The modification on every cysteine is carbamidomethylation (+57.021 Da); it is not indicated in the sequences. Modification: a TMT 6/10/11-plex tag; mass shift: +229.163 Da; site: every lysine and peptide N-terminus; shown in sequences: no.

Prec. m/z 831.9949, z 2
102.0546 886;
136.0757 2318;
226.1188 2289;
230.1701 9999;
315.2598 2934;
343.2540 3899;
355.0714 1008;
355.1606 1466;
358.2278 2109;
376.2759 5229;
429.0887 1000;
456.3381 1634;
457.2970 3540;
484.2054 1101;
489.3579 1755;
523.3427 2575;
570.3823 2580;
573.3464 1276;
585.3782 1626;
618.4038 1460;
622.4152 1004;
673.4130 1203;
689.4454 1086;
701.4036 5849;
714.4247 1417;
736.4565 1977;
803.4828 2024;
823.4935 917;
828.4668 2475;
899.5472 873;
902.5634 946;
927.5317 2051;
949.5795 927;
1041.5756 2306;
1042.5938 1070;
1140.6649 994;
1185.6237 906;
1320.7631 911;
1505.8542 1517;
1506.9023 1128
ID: LLEENVNVFK (0.99)
Chemical formula: C71[13C]8H129N15[15N]2O21; Theoretical neutral mass: 1661.9758 Da; Mass error: -0.3 ppm; Intensity explained: 52%; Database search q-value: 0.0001; Order not shown by the fragments: none
Ions assigned:
102.0546 886 "immonium E";
136.0757 2318 "?";
226.1188 2289 "?";
230.1701 9999 "whole tag";
315.2598 2934 "a1";
343.2540 3899 "b1";
355.0714 1008 "?";
355.1606 1466 "?";
358.2278 2109 "?";
376.2759 5229 "y1";
429.0887 1000 "?";
456.3381 1634 "b2";
457.2970 3540 "?";
484.2054 1101 "?";
489.3579 1755 "?";
523.3427 2575 "y2";
570.3823 2580 "?";
573.3464 1276 "?";
585.3782 1626 "b3";
618.4038 1460 "?";
622.4152 1004 "y3";
673.4130 1203 "?";
689.4454 1086 "?";
701.4036 5849 "?";
714.4247 1417 "b4";
736.4565 1977 "y4";
803.4828 2024 "?";
823.4935 917 "precursor-NH3++";
828.4668 2475 "b5";
899.5472 873 "?";
902.5634 946 "?";
927.5317 2051 "b6";
949.5795 927 "y6";
1041.5756 2306 "b7";
1042.5938 1070 "?";
1140.6649 994 "b8";
1185.6237 906 "?";
1320.7631 911 "?";
1505.8542 1517 "?";
1506.9023 1128 "?"

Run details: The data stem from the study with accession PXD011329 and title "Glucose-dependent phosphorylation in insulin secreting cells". organism=Rattus norvegicus. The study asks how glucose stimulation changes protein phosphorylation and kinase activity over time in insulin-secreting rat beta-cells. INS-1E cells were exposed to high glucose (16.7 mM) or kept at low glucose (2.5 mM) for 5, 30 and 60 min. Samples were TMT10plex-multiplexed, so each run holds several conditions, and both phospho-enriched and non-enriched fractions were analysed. The peptides come from proteins digested with trypsin. Mass spectrometer used: LTQ Orbitrap Elite.